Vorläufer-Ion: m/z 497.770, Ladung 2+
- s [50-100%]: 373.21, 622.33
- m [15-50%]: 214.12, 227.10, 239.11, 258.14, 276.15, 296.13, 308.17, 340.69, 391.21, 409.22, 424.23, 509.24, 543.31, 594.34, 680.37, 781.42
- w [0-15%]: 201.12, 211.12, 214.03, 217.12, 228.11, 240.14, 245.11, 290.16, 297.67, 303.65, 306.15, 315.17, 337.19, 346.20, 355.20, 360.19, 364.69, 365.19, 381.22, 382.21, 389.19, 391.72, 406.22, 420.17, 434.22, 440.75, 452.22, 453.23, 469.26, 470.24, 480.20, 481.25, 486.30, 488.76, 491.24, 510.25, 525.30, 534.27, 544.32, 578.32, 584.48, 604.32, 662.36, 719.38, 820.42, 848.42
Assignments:
| m/z | ion |
|---|---|
| 276.15 | y2 +EK |
| 373.21 | y3 +P |
| 486.30 | y4 +L |
| 543.31 | y5 +G |
| 680.37 | y6 +H |
| 340.69 | y6 2+ |
| 781.42 | y7 +T |
| 391.21 | y7 2+ |
| 440.75 | y8 2+ +V |
| 469.26 | y9 2+ +G |
| 214.12 | b3 +GGV |
| 315.17 | b4 +T |
| 452.22 | b5 +H |
| 509.24 | b6 +G |
| 622.33 | b7 +L |
| 719.38 | b8 +P |
| 360.19 | b8 2+ |
| 848.42 | b9 +E |
| 258.14 | y2-H2O |
| 355.20 | y3-H2O |
| 525.30 | y5-H2O |
| 662.36 | y6-H2O |
| 382.21 | y7-H2O 2+ |
| 434.22 | b5-H2O |
| 491.24 | b6-H2O |
| 604.32 | b7-H2O |
| 424.23 | a5 |
| 481.25 | a6 |
| 488.76 | precursor-H2O 2+ |
| 227.10 | internal PE |
| 308.17 | internal HGL |
| 409.22 | internal THGL |
Possible sequences:
#1 GGVTHGLPEK | secure
Mods: none
Theoretical neutral mass: 993.5243 Da
Bonds covered: 9 of 9
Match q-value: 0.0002
From protein: Very long-chain specific acyl-CoA dehydrogenase, mitochondrial (Acadvl, P45953)
Location: 289-298
Organism: Rattus norvegicus

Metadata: This sample is of Rattus norvegicus origin. Proteolysis was carried out with trypsin. Instrument | Q Exactive HF-X.